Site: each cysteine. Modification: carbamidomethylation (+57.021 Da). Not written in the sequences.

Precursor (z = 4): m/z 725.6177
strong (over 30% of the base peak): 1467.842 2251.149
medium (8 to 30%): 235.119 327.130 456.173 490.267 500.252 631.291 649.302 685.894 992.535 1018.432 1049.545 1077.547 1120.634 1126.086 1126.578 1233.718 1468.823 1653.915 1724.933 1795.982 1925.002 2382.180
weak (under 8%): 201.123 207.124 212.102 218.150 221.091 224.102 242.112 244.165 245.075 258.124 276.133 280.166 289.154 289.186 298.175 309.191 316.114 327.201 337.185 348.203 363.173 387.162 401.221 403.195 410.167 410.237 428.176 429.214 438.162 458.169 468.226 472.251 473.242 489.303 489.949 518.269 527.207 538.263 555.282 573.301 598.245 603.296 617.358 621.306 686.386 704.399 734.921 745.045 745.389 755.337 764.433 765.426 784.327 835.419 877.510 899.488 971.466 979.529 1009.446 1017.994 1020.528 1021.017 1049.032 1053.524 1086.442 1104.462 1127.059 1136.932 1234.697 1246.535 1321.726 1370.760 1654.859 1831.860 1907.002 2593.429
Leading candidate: YGPSLMPGGDEAAWPHIKDIFQSIAAK - secure
Formula: C133H199N33O38S
Theoretical neutral mass: 2898.4375 Da
Mass error: +1.5 ppm
Share of listed intensity explained: 80%
Cleavages seen: 21 of 26
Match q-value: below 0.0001
Protein's organism: Sordaria macrospora
Residues the ladder does not order: Y1-G2, P3-L5, S23-I24, A26-K27
What each peak is: 201.12 (y2-NH3); 207.12 (internal PH-CO); 212.10 (internal PGG); 218.15 (y2); 221.09 (b2); 224.10 (internal GPS-H2O); 235.12 (internal PH); 242.11 (internal GPS); 245.08 (internal DE); 258.12 (internal AW); 276.13 (internal FQ); 280.17 (internal PSL-H2O); 289.19 (y3); 298.18 (internal PSL); 309.19 (y6²⁺); 316.11 (internal DEA); 327.13 (internal PGGD); 348.20 (internal PHI); 387.16 (b4-H2O); 429.21 (internal PSLM); 456.17 (internal PGGDE); 489.30 (y5); 489.95 (y13³⁺); 490.27 (a5); 500.25 (b5-H2O); 518.27 (b5); 527.21 (internal PGGDEA); 617.36 (y6); 621.31 (a6); 631.29 (b6-H2O); 649.30 (b6); 685.89 (y12²⁺); 764.43 (y7); 877.51 (y8); 992.54 (y9); 1020.53 (y18²⁺); 1049.03 (y19²⁺); 1077.55 (y20²⁺); 1086.44 (b11-H2O); 1104.46 (b11); 1120.63 (y10); 1126.09 (y21²⁺); 1126.58 (y21²⁺ 13C); 1233.72 (y11); 1246.54 (b13); 1370.76 (y12); 1467.84 (y13); 1653.92 (y14); 1724.93 (y15); 1795.98 (y16); 1907.00 (y17-H2O); 1925.00 (y17); 2251.15 (y21); 2382.18 (y22)

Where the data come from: Organism(s): Sordaria macrospora. Conditions of this sample: strain: R19027 (wild type); genotype: wild type; genome: PRJNA391581; material: mycelium; time: 7 days; medium: BMM liquid medium; method: trypsin digestion, pH 8. The digesting enzyme was trypsin.